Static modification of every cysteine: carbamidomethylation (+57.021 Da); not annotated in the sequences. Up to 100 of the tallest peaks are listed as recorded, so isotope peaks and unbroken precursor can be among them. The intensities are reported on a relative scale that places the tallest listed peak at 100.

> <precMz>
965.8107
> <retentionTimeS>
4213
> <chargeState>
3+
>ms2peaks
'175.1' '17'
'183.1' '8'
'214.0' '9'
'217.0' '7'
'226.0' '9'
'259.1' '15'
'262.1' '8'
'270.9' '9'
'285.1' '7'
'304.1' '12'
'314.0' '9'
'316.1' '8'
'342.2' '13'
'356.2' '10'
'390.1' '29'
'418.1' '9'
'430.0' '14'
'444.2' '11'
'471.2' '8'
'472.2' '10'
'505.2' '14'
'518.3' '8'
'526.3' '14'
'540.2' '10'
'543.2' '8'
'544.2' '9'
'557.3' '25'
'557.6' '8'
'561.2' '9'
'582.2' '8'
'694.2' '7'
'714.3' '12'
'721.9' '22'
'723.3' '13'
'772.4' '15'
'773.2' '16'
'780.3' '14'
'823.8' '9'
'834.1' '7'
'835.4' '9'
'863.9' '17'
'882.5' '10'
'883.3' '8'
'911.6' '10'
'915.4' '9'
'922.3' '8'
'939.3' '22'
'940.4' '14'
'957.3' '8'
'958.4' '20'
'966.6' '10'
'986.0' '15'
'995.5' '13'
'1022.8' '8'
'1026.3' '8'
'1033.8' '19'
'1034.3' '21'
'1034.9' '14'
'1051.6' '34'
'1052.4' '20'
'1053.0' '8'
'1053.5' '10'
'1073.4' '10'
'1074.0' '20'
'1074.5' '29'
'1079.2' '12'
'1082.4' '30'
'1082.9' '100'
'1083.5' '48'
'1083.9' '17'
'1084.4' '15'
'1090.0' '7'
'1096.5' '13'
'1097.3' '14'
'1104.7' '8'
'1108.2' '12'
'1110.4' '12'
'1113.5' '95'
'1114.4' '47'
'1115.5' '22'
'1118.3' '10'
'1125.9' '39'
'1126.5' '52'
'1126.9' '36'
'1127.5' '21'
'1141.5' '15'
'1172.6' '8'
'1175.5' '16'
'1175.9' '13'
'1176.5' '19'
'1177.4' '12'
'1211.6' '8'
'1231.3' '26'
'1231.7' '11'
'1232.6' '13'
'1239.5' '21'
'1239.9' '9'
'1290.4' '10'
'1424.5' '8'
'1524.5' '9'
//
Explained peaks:
175.1 y1
262.1 b3
304.1 y2
418.1 b5
518.3 a6
557.6 y8^2
714.3 b8-H2O
773.2 y5
863.9 y14^2
986.0 y16^2
1034.3 y17^2
1053.0 b21-H2O^2
1082.9 y18^2
1096.5 y8-NH3
1110.4 b22^2
1113.5 y8
1114.4 y8 13C
1126.5 y19^2
1175.5 y20^2
1211.6 y9-NH3
1239.5 y21^2
Leading candidate: GFGGVQVSPPNENAVITDPSRPWWER
P(correct): 0.99
Modified residues: none | Elemental formula: C130H191N37O39 | Calculated mass: 2894.4100 Da | Bonds covered: 13 of 25 | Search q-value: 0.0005

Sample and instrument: Proteins were subjected to digestion with trypsin. Which fragmentation method? HCD. The fragment scans are low resolution (about ±0.5 m/z).